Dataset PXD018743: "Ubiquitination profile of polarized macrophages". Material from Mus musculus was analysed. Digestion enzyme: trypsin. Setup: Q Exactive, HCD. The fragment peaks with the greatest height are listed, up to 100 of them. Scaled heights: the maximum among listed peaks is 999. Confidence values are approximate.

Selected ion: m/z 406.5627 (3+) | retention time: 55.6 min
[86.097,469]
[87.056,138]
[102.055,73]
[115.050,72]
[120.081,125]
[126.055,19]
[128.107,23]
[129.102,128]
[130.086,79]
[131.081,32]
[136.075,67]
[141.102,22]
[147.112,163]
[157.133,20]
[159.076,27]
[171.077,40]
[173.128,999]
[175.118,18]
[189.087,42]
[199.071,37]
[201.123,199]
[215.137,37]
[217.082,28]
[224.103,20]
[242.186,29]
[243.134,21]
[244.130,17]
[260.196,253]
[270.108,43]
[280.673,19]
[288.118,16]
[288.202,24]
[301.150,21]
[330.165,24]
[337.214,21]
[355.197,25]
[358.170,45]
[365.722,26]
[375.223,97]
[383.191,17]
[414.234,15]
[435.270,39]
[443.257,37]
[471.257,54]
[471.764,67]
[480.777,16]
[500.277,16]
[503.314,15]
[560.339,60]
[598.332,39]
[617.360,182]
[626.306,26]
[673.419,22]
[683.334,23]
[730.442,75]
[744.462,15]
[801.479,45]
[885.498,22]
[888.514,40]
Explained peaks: y1 +K 147.112, y2 +L 260.196, y3 +D 375.223, y4 +K[GG] 617.360, y5 +L 730.442, y5^2 365.722, y6 +A 801.479, y7 +S 888.514, b2 +SL 201.123, b3 +E 330.165, y1-H2O 129.102, y1-NH3 130.086, y2-H2O 242.186, y8-H2O^2 500.277, a2 173.128, internal-SA-CO 131.081, internal-SA 159.076, internal-ES-CO 189.087, internal-ES-H2O 199.071, internal-LE-CO 215.137, internal-ES 217.082, internal-LE 243.134, internal-ESA-H2O 270.108, internal-ESA 288.118, internal-K[GG]D 358.170, internal-LK[GG]D 471.257, imm L/I 86.097, imm E 102.055
Match: SLESALK[GG]DLK (0.99)
Modified residues: a diglycine remnant of ubiquitin on K7
Explained intensity: 75%
From protein: Actin-related protein 2/3 complex subunit 1B (Arpc1b, Q9WV32)
Position in protein: 361-370
Neutral mass: 1216.666 Da
Residues whose order the peaks leave open: S1-L2